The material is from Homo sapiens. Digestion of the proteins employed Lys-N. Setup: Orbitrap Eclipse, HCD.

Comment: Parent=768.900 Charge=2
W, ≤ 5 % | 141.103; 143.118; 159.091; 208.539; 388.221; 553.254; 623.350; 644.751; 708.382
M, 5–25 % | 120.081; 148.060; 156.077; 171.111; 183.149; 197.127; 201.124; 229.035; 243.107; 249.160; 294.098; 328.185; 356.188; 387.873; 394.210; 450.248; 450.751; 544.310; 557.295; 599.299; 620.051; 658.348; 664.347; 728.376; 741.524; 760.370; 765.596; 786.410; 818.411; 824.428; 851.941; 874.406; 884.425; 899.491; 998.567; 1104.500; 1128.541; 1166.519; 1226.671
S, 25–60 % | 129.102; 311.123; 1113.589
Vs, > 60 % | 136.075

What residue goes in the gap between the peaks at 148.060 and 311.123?
For a gap of 163.063, the match is tyrosine (Y), with residue mass 163.063.

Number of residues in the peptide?
Number of residues: 14.

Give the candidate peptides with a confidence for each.
#1 KTASGVNQLVDIYE 99%

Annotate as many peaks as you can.
136.075 Y immonium, 148.060 y1, 243.107 internal-NQ, 311.123 y2, 328.185 internal-LVD, 388.221 b4, 450.248 b9^2+, 450.751 b9^2+ isotope, 544.310 b6, 557.295 b11^2+, 658.348 b7, 786.410 b8, 899.491 b9, 998.567 b10, 1113.589 b11, 1226.671 b12

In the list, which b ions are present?
b4, b6, b7, b8, b9, b10, b11 and b12.

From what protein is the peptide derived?
Voltage-dependent calcium channel subunit alpha-2/delta-1 (CACNA2D1, P54289), residues 49 to 62.

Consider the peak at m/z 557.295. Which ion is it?
The peak at m/z 557.295 comes from b11^2+, that is, the first 11 residues (KTASGVNQLVD), charge 2+.

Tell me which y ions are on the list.
y1 and y2.